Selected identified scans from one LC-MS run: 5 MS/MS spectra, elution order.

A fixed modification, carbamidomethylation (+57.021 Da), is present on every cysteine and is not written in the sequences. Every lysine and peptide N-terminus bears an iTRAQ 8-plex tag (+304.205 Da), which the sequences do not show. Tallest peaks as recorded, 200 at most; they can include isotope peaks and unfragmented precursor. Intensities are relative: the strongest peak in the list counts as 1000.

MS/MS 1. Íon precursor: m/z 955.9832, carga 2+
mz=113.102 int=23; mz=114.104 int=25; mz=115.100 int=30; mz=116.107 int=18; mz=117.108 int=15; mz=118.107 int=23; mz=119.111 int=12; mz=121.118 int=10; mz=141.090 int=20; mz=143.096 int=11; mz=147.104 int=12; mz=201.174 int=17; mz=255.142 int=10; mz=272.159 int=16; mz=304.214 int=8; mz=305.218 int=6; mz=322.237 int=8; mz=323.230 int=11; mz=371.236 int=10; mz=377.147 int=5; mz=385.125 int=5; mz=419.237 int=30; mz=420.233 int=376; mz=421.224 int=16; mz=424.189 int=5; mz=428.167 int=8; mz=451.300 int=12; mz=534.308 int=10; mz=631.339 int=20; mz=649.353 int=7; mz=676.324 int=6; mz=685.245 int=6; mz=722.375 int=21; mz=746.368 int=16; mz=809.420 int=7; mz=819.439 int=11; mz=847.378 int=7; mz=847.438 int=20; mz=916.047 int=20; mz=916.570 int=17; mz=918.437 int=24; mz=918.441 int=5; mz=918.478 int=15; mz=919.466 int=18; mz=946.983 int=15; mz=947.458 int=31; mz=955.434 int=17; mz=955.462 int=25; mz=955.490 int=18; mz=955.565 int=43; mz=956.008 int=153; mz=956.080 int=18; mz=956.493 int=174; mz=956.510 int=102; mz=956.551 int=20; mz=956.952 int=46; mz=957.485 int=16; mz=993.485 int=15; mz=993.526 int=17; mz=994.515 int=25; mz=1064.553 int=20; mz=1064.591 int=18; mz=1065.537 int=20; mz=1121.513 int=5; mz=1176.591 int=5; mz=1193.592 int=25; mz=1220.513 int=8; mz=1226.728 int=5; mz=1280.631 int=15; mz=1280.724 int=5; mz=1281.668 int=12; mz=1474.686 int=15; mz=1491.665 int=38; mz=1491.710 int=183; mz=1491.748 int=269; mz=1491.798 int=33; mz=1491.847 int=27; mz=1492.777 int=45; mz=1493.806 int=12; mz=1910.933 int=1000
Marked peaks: 371.236: y3 +VPR, 534.308: y4 +Y, 722.375: y6 +ST, 809.420: y7 +S, 993.485: y9 +PS, 1064.553: y10 +A, 1193.592: y11 +E, 1280.631: y12 +S, 1491.710: y14 +PN, 746.368: y14 2+, 420.233: b1 +D, 631.339: b3 +PN, 918.437: b6 +SEA, 255.142: y2-NH3, 1474.686: y14-NH3, 946.983: precursor-H2O 2+, 947.458: precursor-NH3 2+, 113.102: tag reporter, 114.104: tag reporter, 116.107: tag reporter, 117.108: tag reporter, 118.107: tag reporter, 119.111: tag reporter, 121.118: tag reporter
Possible sequences:
* DPNSEAPSSSTYVPR 90%
Mods: only the fixed ones
Residues the ladder does not order: P2-N3, P7-S8, S10-T11, V13-R15

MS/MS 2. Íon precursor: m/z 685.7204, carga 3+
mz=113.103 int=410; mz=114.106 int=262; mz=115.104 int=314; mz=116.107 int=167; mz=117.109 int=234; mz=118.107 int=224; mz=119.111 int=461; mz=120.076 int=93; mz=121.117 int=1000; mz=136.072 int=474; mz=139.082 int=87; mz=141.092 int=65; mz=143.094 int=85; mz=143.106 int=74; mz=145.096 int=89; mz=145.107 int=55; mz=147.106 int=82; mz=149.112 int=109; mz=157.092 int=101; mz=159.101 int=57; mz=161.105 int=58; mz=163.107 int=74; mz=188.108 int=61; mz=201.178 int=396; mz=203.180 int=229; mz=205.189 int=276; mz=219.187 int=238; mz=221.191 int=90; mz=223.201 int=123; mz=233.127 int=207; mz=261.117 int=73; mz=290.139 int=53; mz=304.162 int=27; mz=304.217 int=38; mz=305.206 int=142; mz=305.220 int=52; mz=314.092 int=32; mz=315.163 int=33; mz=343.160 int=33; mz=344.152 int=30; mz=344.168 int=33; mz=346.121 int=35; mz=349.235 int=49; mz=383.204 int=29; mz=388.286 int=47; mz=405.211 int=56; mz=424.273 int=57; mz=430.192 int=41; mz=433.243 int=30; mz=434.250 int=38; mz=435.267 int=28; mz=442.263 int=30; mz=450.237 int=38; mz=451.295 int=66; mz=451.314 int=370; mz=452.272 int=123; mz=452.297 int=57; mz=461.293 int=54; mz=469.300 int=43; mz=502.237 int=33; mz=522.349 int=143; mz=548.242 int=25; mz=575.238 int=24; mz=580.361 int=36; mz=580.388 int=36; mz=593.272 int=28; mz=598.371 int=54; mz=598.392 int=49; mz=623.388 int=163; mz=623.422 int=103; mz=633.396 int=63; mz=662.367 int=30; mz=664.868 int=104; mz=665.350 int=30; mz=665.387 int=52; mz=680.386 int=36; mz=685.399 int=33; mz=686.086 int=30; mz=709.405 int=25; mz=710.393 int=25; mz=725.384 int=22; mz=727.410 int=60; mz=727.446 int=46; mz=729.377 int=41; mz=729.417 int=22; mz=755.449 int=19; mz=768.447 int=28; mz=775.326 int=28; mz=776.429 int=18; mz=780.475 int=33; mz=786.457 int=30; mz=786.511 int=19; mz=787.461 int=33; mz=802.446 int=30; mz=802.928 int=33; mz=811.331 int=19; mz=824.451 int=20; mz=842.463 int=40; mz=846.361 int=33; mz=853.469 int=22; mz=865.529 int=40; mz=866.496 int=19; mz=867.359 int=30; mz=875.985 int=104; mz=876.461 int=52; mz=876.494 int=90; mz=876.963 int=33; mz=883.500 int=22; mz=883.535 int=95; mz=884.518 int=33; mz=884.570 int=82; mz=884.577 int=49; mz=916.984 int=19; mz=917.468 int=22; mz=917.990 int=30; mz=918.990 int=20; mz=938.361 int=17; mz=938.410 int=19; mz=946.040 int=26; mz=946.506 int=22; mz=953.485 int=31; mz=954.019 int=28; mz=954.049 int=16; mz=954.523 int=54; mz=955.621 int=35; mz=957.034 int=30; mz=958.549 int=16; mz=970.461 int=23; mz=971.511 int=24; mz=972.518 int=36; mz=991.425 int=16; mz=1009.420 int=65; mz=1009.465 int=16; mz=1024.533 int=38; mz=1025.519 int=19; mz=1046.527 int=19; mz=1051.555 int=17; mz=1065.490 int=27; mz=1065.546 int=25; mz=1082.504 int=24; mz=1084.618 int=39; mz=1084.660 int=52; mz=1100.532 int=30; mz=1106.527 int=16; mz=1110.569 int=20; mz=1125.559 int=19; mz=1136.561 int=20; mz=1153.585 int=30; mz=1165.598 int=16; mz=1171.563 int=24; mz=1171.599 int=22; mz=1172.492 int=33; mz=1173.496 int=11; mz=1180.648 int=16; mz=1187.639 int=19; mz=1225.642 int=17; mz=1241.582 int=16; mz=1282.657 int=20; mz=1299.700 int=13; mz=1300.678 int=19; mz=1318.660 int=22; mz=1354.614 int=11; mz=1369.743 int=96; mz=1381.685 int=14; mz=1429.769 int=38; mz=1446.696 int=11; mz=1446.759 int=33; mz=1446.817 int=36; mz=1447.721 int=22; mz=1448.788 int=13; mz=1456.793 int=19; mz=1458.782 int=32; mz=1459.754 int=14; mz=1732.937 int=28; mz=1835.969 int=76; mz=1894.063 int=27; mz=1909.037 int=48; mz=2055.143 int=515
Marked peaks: 451.314: y1 +K, 598.392: y2 +F, 842.463: y4 +DE, 971.511: y5 +E, 1100.532: y6 +E, 1171.563: y7 +A, 802.446: y8 2+ +K, 452.272: b1 +F, 884.577: b2 +K, 955.621: b3 +A, 1084.660: b4 +E, 664.868: b6 2+ +ED, 729.377: b7 2+ +E, 802.928: b8 2+ +F, 709.405: y3-H2O, 710.393: y3-NH3, 824.451: y4-H2O, 953.485: y5-H2O, 1153.585: y7-H2O, 469.300: b3-H2O 2+, 2055.143: precursor, 113.103: tag reporter, 114.106: tag reporter, 115.104: tag reporter, 116.107: tag reporter, 117.109: tag reporter, 118.107: tag reporter, 119.111: tag reporter, 121.117: tag reporter
Possible sequences:
* FKAEEDEFK 90%
Mods: only the fixed ones
Source protein: Patatin (Ahy_Scaffold1g107416, A0A444WVN5)
Residues the ladder does not order: none

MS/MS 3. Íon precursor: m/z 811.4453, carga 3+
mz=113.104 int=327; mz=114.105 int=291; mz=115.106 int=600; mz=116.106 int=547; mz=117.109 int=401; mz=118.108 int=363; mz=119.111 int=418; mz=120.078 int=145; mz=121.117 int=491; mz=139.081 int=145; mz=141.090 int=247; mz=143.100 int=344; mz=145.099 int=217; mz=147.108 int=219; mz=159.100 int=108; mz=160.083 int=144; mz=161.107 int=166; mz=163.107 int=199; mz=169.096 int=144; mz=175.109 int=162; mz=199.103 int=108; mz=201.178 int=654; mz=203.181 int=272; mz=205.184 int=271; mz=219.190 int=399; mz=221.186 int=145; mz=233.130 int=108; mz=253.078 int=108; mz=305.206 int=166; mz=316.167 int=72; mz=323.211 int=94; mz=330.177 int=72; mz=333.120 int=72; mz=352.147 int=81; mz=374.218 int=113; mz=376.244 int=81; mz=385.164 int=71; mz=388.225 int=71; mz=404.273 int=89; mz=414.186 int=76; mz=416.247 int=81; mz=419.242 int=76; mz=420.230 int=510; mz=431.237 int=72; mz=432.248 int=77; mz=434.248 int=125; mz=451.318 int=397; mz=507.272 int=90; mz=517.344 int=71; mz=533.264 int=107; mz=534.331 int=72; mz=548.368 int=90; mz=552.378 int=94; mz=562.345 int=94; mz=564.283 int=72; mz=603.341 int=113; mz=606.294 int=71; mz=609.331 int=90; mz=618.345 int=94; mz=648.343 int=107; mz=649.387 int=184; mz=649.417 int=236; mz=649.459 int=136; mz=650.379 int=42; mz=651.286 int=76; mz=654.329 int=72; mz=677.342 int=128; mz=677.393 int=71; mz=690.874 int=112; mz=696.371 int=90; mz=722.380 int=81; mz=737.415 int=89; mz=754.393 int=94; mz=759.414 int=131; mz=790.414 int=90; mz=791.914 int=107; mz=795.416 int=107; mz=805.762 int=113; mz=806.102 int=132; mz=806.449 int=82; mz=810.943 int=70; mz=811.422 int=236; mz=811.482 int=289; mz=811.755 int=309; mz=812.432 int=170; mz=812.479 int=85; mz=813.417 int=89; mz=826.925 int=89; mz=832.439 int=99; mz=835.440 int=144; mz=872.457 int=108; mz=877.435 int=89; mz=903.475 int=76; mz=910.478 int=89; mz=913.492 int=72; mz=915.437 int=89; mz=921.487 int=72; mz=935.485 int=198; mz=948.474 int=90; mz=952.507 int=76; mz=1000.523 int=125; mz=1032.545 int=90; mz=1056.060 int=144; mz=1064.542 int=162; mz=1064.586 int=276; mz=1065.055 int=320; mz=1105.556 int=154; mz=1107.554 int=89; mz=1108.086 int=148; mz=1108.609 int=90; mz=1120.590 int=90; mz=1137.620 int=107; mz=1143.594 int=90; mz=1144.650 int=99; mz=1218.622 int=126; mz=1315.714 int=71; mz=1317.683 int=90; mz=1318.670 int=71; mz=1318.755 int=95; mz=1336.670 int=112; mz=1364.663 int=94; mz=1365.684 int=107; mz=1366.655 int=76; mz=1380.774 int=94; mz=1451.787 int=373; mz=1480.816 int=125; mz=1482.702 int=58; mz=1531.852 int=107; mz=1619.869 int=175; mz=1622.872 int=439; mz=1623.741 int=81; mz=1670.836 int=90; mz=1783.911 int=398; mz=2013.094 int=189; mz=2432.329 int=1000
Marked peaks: 451.318: y1 +K, 649.417: y3 +PT, 1480.816: y11, 2013.094: y16, 507.272: b2 +DS, 952.507: b6, 1120.590: b8 +PA, 690.874: b10 2+ +IF, 1451.787: b11 +A, 791.914: b12 2+ +M, 835.440: b13 2+ +S, 1783.911: b14 +N, 648.343: y9-NH3 2+, 1619.869: y12-NH3, 677.342: b4-H2O, 935.485: b6-NH3, 1032.545: b7-NH3, 826.925: b13-NH3 2+, 805.762: precursor-NH3 3+, 113.104: tag reporter, 114.105: tag reporter, 115.106: tag reporter, 116.106: tag reporter, 117.109: tag reporter, 118.108: tag reporter, 119.111: tag reporter, 121.117: tag reporter, 806.102: precursor-NH3 3+ isotope
Possible sequences:
* DSTSTRPAIFAMSNPTK 99%
Mods: only the fixed ones
Residues the ladder does not order: T3-R6, P7-A8, I9-F10, P15-T16

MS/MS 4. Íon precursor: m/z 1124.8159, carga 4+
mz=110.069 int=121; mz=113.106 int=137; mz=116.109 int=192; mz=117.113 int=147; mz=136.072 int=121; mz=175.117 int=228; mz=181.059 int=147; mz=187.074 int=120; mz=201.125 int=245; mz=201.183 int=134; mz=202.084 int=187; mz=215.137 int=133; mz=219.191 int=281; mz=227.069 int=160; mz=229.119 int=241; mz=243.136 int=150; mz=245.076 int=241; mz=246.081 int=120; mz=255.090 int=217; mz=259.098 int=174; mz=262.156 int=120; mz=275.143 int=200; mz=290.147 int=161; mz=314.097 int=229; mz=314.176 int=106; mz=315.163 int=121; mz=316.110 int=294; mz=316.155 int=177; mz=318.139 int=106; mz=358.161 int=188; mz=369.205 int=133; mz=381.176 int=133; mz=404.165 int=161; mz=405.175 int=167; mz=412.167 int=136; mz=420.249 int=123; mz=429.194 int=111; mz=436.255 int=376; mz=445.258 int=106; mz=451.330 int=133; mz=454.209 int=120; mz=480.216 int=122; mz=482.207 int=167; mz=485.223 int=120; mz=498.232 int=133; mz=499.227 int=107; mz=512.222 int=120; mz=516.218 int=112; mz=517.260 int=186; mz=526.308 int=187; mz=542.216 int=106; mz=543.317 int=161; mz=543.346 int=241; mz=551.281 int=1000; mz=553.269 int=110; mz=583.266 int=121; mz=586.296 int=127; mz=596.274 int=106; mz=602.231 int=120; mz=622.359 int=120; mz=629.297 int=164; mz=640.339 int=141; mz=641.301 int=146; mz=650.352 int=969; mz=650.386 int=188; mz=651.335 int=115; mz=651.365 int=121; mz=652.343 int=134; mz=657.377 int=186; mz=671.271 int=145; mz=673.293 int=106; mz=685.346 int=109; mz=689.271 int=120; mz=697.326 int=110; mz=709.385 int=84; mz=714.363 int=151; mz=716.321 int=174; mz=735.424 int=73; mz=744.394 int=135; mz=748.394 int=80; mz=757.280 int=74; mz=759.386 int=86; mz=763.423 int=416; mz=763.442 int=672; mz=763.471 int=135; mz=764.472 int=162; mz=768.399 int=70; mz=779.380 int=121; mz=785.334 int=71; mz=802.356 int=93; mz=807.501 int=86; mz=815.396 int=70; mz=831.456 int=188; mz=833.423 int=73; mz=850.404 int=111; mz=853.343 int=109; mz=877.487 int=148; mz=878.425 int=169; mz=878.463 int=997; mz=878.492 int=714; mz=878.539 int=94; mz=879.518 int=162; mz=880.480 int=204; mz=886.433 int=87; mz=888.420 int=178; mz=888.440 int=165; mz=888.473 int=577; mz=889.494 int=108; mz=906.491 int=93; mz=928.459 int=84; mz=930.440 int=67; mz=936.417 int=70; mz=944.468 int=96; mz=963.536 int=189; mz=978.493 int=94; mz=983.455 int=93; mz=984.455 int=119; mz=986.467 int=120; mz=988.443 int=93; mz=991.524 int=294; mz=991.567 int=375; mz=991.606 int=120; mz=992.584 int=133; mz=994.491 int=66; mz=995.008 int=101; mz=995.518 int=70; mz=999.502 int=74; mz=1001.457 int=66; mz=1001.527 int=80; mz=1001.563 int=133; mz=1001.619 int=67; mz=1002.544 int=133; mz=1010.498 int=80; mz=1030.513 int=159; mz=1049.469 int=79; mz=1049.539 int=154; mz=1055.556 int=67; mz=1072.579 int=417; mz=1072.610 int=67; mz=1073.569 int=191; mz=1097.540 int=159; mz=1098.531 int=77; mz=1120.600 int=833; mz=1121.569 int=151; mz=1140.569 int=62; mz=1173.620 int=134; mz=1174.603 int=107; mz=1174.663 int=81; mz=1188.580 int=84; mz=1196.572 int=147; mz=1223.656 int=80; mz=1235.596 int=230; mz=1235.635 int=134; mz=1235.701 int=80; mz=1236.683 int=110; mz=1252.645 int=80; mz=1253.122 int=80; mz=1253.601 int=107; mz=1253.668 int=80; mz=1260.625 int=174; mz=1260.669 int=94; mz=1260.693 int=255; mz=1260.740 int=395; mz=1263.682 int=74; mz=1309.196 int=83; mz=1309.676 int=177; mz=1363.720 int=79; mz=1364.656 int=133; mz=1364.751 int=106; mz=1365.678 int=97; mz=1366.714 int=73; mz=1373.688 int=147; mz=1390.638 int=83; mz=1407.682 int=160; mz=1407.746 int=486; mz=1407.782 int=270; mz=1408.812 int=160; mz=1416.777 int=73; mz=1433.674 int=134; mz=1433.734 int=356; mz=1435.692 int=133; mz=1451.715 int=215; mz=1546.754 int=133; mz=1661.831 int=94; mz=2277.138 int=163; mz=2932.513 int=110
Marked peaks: 175.117: y1 +R, 543.317: y5, 657.377: y6 +N, 744.394: y7 +S, 888.440: y9 +GS, 1001.527: y10 +L, 1072.579: y11 +A, 1173.620: y12 +T, 1260.669: y13 +S, 1407.746: y14 +F, 994.491: y19 2+, 2277.138: y22 +SMA, 1373.688: y26 2+, 436.255: b1 +M, 551.281: b2 +D, 650.352: b3 +V, 763.423: b4 +I, 878.463: b5 +D, 991.524: b6 +L, 1120.600: b7 +E, 1235.596: b8 +D, 1364.656: b9 +E, 1451.715: b10 +S, 526.308: y5-NH3, 640.339: y6-NH3, 1055.556: y11-NH3, 1433.674: b10-H2O, 1546.754: b11-H2O, 622.359: a3, 358.161: internal DLE, 110.069: imm H, 113.106: tag reporter, 116.109: tag reporter, 117.113: tag reporter
Possible sequences:
* MDVIDLEDESIDAEILNSMAVTNEHFSTALGSSNPSALR 99%
Mods: only the fixed ones
Residues the ladder does not order: I11-A13, E14-N17, S18-A20, V21-H25, G31-S32, P35-L38

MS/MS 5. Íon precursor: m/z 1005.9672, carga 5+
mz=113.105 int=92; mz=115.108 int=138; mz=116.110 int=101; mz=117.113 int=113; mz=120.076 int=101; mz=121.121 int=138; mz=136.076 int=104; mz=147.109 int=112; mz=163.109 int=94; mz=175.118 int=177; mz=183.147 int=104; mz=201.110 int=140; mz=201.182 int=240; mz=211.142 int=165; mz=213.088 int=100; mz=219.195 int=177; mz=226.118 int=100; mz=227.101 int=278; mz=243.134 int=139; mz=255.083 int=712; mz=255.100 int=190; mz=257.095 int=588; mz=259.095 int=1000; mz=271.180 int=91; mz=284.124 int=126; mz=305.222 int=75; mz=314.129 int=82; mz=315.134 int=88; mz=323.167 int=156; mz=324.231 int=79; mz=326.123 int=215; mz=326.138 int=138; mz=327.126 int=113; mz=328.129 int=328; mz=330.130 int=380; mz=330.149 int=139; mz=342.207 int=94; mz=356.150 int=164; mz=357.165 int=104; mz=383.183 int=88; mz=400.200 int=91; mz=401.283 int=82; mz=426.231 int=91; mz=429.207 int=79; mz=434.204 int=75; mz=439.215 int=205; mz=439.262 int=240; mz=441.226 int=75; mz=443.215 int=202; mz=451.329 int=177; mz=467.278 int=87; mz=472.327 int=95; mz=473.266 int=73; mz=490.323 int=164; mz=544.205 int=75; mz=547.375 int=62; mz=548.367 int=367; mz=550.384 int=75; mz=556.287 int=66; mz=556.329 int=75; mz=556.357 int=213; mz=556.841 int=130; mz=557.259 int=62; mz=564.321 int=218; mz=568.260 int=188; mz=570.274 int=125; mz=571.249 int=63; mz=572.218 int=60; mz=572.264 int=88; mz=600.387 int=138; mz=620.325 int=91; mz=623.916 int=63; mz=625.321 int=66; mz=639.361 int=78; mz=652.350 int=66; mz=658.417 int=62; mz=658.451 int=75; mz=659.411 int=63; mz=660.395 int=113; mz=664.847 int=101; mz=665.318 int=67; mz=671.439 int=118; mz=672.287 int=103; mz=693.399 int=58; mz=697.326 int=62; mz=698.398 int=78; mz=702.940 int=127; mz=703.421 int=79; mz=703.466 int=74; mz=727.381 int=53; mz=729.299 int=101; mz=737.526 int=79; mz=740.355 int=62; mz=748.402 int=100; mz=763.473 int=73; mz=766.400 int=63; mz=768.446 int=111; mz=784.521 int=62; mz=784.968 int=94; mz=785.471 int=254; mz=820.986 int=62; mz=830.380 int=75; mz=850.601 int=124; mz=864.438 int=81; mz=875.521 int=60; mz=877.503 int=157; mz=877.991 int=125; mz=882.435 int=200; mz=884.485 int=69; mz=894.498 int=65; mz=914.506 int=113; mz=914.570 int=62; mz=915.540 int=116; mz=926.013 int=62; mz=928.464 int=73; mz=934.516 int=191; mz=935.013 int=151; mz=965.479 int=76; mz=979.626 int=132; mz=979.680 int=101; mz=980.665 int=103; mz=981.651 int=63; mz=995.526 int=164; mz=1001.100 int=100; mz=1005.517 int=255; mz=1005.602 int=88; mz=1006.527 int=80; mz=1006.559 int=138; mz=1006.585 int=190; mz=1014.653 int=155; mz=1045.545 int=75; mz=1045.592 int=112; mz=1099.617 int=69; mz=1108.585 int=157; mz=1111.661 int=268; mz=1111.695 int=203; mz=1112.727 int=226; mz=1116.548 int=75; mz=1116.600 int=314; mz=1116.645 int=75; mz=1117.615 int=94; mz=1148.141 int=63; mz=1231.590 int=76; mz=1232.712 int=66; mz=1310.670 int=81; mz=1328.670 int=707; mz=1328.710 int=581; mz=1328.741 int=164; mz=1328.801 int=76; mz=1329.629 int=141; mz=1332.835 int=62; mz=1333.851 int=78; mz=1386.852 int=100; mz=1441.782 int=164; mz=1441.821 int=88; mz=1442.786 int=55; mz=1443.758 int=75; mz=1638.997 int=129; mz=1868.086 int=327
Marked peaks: 548.367: y2 +PK, 1111.661: y7, 737.526: b1 +K, 850.601: b2 +I, 979.626: b3 +E, 490.323: b3 2+, 623.916: b6 2+ +PGL, 1333.851: b7 +S, 702.940: b8 2+ +A, 1638.997: b10 +YA, 877.503: b11 2+ +D, 934.516: b12 2+ +N, 659.411: y3-NH3, 658.417: b7-H2O 2+, 1386.852: b8-H2O, 926.013: b12-NH3 2+, 1443.758: b22-H2O 2+, 136.076: imm Y, 113.105: tag reporter, 115.108: tag reporter, 116.110: tag reporter, 117.113: tag reporter, 121.121: tag reporter, 935.013: b12 2+ isotope
Possible sequences:
* KIEPGLSAYADNPEEAAESLIPLLDEAQDIIPPQLQPK 90%
Mods: only the fixed ones
Residues the ladder does not order: P4-L6, Y9-A10, P13-I31, P32-Q36, P37-K38

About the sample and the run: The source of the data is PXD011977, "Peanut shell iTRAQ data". Origin (species): Arachis hypogaea. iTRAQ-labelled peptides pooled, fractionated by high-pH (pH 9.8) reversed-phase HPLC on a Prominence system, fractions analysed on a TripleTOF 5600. Sample conditions: run type: fraction series; material: shell; extract: high-pH reversed-phase peptide fraction; itraq channels: mixed treatment conditions. Enzymatic digestion was performed using trypsin. Mass spectrometer: TripleTOF 5600.